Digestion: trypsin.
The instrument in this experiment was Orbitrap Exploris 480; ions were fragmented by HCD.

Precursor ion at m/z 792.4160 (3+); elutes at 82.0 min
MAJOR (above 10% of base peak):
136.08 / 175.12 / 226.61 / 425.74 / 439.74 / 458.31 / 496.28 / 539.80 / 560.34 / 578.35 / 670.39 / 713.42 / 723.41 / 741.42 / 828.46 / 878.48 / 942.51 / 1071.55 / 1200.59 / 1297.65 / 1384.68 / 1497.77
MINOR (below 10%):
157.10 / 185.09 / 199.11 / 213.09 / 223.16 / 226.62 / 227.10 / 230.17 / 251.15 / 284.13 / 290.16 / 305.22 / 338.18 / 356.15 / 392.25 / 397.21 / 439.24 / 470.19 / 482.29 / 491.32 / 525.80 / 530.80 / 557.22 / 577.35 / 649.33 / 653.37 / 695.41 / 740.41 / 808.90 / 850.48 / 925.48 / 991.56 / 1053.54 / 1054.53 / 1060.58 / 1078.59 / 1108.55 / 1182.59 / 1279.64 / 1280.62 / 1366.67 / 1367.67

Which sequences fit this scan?
[+304.2071]-SVSYHLSPEENSAPDALVR
Conf.: very high
Competing matches: n/a

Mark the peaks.
mz,ion
175.12,y1
458.31,y4
670.39,y6
828.46,y8
942.51,y9
1071.55,y10
1200.59,y11
1297.65,y12
649.33,y12 2+
1384.68,y13
1497.77,y14
392.25,b1
491.32,b2
578.35,b3
741.42,b4
878.48,b5
439.74,b5 2+
991.56,b6
496.28,b6 2+
1078.59,b7
539.80,b7 2+
653.37,y6-NH3
925.48,y9-NH3
1053.54,y10-H2O
1054.53,y10-NH3
1182.59,y11-H2O
1279.64,y12-H2O
1280.62,y12-NH3
1366.67,y13-H2O
560.34,b3-H2O
723.41,b4-H2O
1060.58,b7-H2O
530.80,b7-H2O 2+
808.90,b12-H2O 2+
713.42,a4
850.48,a5
157.10,SP-CO internal
185.09,SP internal
199.11,PE-CO internal
213.09,PD internal
223.16,HL-CO internal
227.10,PE internal
251.15,HL internal
284.13,APD internal
338.18,HLS internal
356.15,PEE internal
397.21,PDAL internal
470.19,PEEN internal
557.22,PEENS internal
136.08,Imm-Y
305.22,intact tag
1367.67,y13-H2O isotope

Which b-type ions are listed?
b1, b2, b3, b4, b5, b6 and b7.

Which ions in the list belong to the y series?
y1, y4, y6, y8, y9, y10, y11, y12, y13 and y14.

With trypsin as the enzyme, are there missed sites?
Zero.